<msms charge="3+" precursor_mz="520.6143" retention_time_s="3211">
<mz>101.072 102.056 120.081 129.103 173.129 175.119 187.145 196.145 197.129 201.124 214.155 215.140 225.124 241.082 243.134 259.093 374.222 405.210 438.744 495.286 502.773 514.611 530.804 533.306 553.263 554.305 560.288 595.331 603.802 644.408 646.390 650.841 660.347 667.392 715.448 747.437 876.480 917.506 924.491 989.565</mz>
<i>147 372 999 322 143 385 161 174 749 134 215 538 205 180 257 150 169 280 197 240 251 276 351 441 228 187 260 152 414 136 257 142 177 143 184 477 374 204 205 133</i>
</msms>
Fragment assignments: [(197.129, "int TL-H2O"), (215.140, "int TL"), (747.437, "y6"), (533.306, "y4"), (175.119, "y1"), (876.480, "y7"), (102.056, "imm(E)"), (530.804, "y9++"), (405.210, "y3"), (514.611, "precursor-H2O+++"), (243.134, "int LE"), (646.390, "y5"), (495.286, "y8++"), (553.263, "b5-H2O"), (214.155, "a2"), (225.124, "b2-NH3"), (438.744, "y7++"), (241.082, "int EE-H2O"), (374.222, "y6++"), (187.145, "int TL-CO"), (595.331, "y10++"), (259.093, "int EE"), (101.072, "a1"), (650.841, "y11-H2O++"), (989.565, "y8")]
Peptide matches:
#1 QLEEALETLKTER (confidence 99%)
Modified residues: none | Elemental formula: C66H114N18O25 | Calculated mass: 1558.8203 Da | Explained intensity: 64% | Cleavages seen: 9 of 12 | From protein: Protein bicaudal D homolog 2 (BICD2, Q8TD16) | Position in protein: 239-251 | Species: Homo sapiens | Stretches of unproven order: Q1-E3, T11-E12

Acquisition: The analysed material came from Homo sapiens. Experimental condition: material: bladder tissue; method: LC-MS/MS, Q Exactive HF. The protease here was trypsin. Fragmented using HCD.